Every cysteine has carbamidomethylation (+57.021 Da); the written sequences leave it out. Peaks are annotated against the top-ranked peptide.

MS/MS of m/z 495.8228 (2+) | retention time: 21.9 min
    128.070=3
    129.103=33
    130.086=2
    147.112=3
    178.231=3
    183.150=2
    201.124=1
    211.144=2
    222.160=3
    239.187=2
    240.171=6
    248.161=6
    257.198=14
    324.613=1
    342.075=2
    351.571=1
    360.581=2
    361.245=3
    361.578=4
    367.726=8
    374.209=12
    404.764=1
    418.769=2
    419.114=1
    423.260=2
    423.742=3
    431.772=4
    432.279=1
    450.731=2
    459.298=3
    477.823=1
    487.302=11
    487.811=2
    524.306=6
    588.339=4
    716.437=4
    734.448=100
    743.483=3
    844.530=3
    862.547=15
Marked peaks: 129.103 [y1-H2O], 130.086 [y1-NH3], 147.112 [y1], 183.150 [int(PI-CO)], 211.144 [int(PI)], 239.187 [b2-H2O], 240.171 [b2-NH3], 248.161 [y2], 257.198 [b2], 361.245 [y3], 367.726 [y6(2+)], 374.209 [int(PIY)], 423.260 [y7-NH3(2+)], 431.772 [y7(2+)], 487.302 [prec-NH3(2+)], 524.306 [y4], 588.339 [int(PIYIT)], 716.437 [y6-H2O], 734.448 [y6], 743.483 [b6], 844.530 [b7], 862.547 [y7]
Interpretation: KKPIYITK
Assignment confidence: 0.99
Other contenders: nothing close
PTMs: none | Elemental formula: C48H83N11O11 | Calculated mass: 989.6274 Da | Mass error: +3.7 ppm | Share of listed intensity explained: 87% | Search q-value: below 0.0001 | Observed mass: 989.631 Da | Stretches of unproven order: P3-I4

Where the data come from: The proteins had been digested by trypsin. The fragmentation method was HCD, and the measurements were made on Orbitrap Fusion Lumos.